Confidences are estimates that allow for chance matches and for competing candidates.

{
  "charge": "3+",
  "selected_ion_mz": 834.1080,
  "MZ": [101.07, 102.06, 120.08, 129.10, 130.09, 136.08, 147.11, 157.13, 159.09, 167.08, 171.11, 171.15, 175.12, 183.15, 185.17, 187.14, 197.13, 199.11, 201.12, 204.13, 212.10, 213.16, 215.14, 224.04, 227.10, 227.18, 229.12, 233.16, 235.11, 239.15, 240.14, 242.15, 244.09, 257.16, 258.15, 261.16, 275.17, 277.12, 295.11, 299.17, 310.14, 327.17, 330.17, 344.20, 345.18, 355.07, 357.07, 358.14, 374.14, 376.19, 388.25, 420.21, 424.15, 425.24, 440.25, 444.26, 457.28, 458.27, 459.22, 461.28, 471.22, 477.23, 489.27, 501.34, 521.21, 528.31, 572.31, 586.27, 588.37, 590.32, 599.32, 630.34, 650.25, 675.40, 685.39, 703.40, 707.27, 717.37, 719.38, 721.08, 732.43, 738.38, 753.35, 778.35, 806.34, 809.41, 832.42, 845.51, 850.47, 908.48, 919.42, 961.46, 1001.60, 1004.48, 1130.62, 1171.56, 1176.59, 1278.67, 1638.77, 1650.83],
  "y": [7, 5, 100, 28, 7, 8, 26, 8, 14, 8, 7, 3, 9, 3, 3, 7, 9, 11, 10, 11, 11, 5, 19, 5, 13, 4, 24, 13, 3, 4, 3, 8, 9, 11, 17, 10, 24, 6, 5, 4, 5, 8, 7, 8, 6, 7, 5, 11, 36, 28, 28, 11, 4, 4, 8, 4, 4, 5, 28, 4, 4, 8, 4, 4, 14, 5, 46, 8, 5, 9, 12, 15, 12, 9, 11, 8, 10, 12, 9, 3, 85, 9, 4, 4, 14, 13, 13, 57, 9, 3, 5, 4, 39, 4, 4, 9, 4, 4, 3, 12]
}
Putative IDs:
  IDFLTLFPEM(ox)FEGVLGSSILQK - 0.99
Formula: C117H182N24O34S | Monoisotopic mass: 2499.2971 Da | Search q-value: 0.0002 | Source protein: tRNA (guanine-N(1)-)-methyltransferase (trmD, O31741) | Organism: Bacillus subtilis | Observed mass: 2499.302 Da | Order taken from the database: I1-D2, P8-E12, G13-V14
Interpreted peaks:
m/z 147.11: y1
m/z 275.17: y2
m/z 388.25: y3
m/z 501.34: y4
m/z 588.37: y5
m/z 675.40: y6
m/z 732.43: y7
m/z 845.51: y8
m/z 1001.60: y10
m/z 1650.83: y15
m/z 229.12: b2
m/z 376.19: b3
m/z 489.27: b4
m/z 590.32: b5
m/z 703.40: b6
m/z 850.47: b7
m/z 129.10: y1-H2O
m/z 130.09: y1-NH3
m/z 257.16: y2-H2O
m/z 258.15: y2-NH3
m/z 630.34: y12-H2O++
m/z 572.31: b5-H2O
m/z 685.39: b6-H2O
m/z 201.12: a2
m/z 461.28: a4
m/z 171.11: internal-LG
m/z 185.17: internal-VL-CO
m/z 187.14: internal-LT-CO
m/z 197.13: internal-LT-H2O
m/z 199.11: internal-PE-CO
m/z 213.16: internal-VL
m/z 215.14: internal-LT
m/z 227.10: internal-PE
m/z 227.18: internal-IL
m/z 233.16: internal-FL-CO
m/z 242.15: internal-LQ
m/z 261.16: internal-FL
m/z 277.12: internal-FE
m/z 295.11: internal-M(ox)F
m/z 345.18: internal-LGSS
m/z 374.14: internal-PEM(ox)
m/z 424.15: internal-EM(ox)F
m/z 477.23: internal-DFLT
m/z 650.25: internal-PEM(ox)FE
m/z 707.27: internal-PEM(ox)FEG
m/z 101.07: imm. Q
m/z 102.06: imm. E
m/z 120.08: imm. F

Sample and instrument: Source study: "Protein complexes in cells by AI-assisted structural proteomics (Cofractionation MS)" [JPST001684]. Sample source (organism): Bacillus subtilis subsp. subtilis str. 168. Sample details: strain: 168. The proteins had been digested by trypsin. The data come from Q Exactive.